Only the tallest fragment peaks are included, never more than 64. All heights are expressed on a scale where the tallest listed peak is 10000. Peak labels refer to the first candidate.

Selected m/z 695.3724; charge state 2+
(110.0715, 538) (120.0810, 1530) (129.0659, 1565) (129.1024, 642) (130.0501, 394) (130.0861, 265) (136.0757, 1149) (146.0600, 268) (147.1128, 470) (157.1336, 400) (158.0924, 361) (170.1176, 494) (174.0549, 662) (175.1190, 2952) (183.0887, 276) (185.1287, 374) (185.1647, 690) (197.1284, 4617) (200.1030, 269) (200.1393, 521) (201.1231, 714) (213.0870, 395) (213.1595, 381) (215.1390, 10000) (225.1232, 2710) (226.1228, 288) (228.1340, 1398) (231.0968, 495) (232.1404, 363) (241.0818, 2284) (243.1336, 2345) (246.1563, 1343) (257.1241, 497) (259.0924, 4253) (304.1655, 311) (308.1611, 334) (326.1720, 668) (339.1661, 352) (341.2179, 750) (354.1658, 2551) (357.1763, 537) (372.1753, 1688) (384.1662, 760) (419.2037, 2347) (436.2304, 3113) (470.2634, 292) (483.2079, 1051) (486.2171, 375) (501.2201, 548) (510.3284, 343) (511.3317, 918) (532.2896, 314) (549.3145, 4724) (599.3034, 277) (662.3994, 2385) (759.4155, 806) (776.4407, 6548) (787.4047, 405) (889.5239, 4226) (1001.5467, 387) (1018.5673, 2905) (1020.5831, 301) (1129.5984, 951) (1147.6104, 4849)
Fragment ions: y1-NH3 = 158.0924 | y1 = 175.1190 | int LN-CO = 200.1393 | a2 = 215.1390 | b2-H2O = 225.1232 | int LN = 228.1340 | int EE-CO = 231.0968 | int EE-H2O = 241.0818 | b2 = 243.1336 | y2 = 246.1563 | int EE = 259.0924 | int IW(kyn) = 304.1655 | int ELN-H2O = 339.1661 | int LNI = 341.2179 | b3-H2O = 354.1658 | int ELN = 357.1763 | b3 = 372.1753 | y3-NH3 = 419.2037 | y3 = 436.2304 | int ELNI = 470.2634 | b4-H2O = 483.2079 | int EELN = 486.2171 | b4 = 501.2201 | y4-NH3 = 532.2896 | y4 = 549.3145 | y5 = 662.3994 | y6-NH3 = 759.4155 | y6 = 776.4407 | y7 = 889.5239 | y8-NH3 = 1001.5467 | y8 = 1018.5673 | y9-H2O = 1129.5984 | y9 = 1147.6104
Assignment: EIEELNIIW(kyn)AR (prob. 0.90)
PTMs: oxidation to kynurenine on W9; Monoisotopic mass: 1388.7300 Da; Error: +0.2 ppm; Matched intensity: 77%; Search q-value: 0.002; From protein: Enoyl-CoA delta isomerase 2 (LOC118281745, A0A9R0DKF5); Order not fixed by the main ion series: E1-I2

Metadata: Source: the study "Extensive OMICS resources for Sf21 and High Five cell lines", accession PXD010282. Organisms in this study: Spodoptera frugiperda and Trichoplusia ni. Sample conditions: strain: Sf21; material: cells; extract: tryptic peptides, high pH reversed-phase prefractionated; method: MaxQuant Andromeda peak list, HCD FTMS. The proteins underwent trypsin digestion. Processing: isotope clusters collapsed and converted to charge 1; other peaks left as measured.